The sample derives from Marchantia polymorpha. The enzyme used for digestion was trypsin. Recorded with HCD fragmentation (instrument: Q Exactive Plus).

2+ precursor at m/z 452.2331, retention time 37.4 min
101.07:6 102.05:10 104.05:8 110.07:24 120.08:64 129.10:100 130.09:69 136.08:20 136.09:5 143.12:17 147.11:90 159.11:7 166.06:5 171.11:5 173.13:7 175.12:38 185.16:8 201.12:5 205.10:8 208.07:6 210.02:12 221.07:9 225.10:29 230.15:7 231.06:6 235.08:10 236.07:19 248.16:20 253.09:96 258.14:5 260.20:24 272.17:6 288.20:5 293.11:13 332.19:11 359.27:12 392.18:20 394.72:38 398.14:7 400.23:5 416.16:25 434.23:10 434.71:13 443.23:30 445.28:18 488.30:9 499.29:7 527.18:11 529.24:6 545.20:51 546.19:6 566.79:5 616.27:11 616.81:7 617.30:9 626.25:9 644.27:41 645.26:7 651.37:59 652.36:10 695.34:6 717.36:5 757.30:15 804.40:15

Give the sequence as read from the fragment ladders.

The neutral mass calculated from the precursor m/z 452.2331 and charge 2+ is 902.452 Da.

In the y series, reading runs from the C-terminus and begins at water plus a proton (19.018):
y1 147.11: +128.09 = K
y2 260.20: +113.09 = L/I
y3 359.27: +99.07 = V
y4 488.30: +129.03 = E
y5 651.37: +163.07 = Y
How far from the last y ion to MH+? 252.09 = a gap consistent with D + H

Reading the b ions from the N-terminus, with a proton (1.007) as the start:
b2 253.09: +252.08 = a gap consistent with D + H
b3 416.16: +163.07 = Y
b4 545.20: +129.04 = E
b5 644.27: +99.07 = V
Beyond the last b ion, up to the whole peptide (MH+, less water): 241.18 = a gap consistent with K + L/I

So far the sequence reads [252.08]YEVLK, with masses in place of the unread parts. I and L are not distinguished.

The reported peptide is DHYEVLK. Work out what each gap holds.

252.08: DH, 252.086 by calculation
The peptide's calculated mass is 902.450 Da.

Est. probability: 99%
Assigned peaks: 147.11 -> y1+ +K, 260.20 -> y2+ +L, 359.27 -> y3+ +V, 488.30 -> y4+ +E, 651.37 -> y5+ +Y, 394.72 -> y6++ +H, 253.09 -> b2+ +DH, 416.16 -> b3+ +Y, 545.20 -> b4+ +E, 644.27 -> b5+ +V, 129.10 -> y1-H2O+, 130.09 -> y1-NH3+, 235.08 -> b2-H2O+, 398.14 -> b3-H2O+, 527.18 -> b4-H2O+, 225.10 -> a2+, 616.27 -> a5+, 443.23 -> p-H2O++, 293.11 -> int(YE), 392.18 -> int(YEV), 529.24 -> int(HYEV), 102.05 -> imm. E, 110.07 -> imm. H, 136.08 -> imm. Y